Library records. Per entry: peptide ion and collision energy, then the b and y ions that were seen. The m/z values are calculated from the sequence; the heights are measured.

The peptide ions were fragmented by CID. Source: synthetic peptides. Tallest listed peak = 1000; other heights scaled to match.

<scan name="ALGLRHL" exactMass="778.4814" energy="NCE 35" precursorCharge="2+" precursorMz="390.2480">
<mz>132.102 185.128 242.150 269.161 298.187 324.701 355.234 425.262 511.335 538.346 595.367 648.394</mz>
<i>30 180 60 30 430 200 300 90 40 60 1000 100</i>
<ion>"y1" "b2" "b3" "y2" "y5++" "b6++" "b4" "y3" "b5" "y4" "y5" "b6"</ion>
</scan>

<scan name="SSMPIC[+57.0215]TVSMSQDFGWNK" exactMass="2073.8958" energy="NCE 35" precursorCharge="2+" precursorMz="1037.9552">
<mz>447.235 504.257 516.249 651.325 676.279 766.352 777.327 780.334 876.395 885.403 894.410 950.923 963.427 981.442 1094.468 1112.483 1181.500 1199.515 1298.583 1309.558 1399.631 1424.585 1559.662 1571.654 1628.675 1672.746 1769.799 1814.755 1928.798</mz>
<i>30 110 20 120 20 110 10 20 210 1000 90 280 40 430 40 180 50 770 170 30 180 80 260 60 20 30 70 70 30</i>
<ion>"y3" "y4" "b5" "y5" "b6" "y6" "b7" "y13++" "b8" "y15++" "y7" "y16++" "b9" "y8" "b10" "y9" "b11" "y10" "y11" "b12" "y12" "b13" "y13" "b14" "b15" "y14" "y15" "b16" "b17"</ion>
</scan>

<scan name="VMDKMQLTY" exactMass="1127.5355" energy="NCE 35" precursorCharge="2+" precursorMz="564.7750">
<mz>182.081 231.116 237.623 283.129 346.143 396.213 423.714 474.238 515.241 524.271 605.279 655.312 733.337 783.407 846.421 898.434 947.469 1029.474</mz>
<i>260 200 30 520 70 190 50 720 70 100 90 60 390 80 850 1000 800 70</i>
<ion>"y1" "b2" "b4++" "y2" "b3" "y3" "b7++" "b4" "y8++" "y4" "b5" "y5" "b6" "y6" "b7" "y7" "b8" "y8"</ion>
</scan>

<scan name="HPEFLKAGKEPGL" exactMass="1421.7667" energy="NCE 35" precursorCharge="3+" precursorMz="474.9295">
<mz>235.119 286.176 336.190 364.162 376.708 400.237 412.227 415.219 440.737 456.779 504.785 511.230 530.313 543.314 569.306 594.835 600.335 617.833 624.314 643.361 646.343 671.372 752.409 799.467</mz>
<i>50 70 60 10 20 70 80 20 40 260 10 30 70 20 50 60 130 30 170 1000 100 250 30 30</i>
<ion>"b2" "y3" "y7++" "b3" "b6++" "y8++" "b7++" "y4" "b8++" "y9++" "b9++" "b4" "y10++" "y5" "b10++" "y11++" "y6" "b11++" "b5" "y12++" "b12++" "y7" "b6" "y8"</ion>
</scan>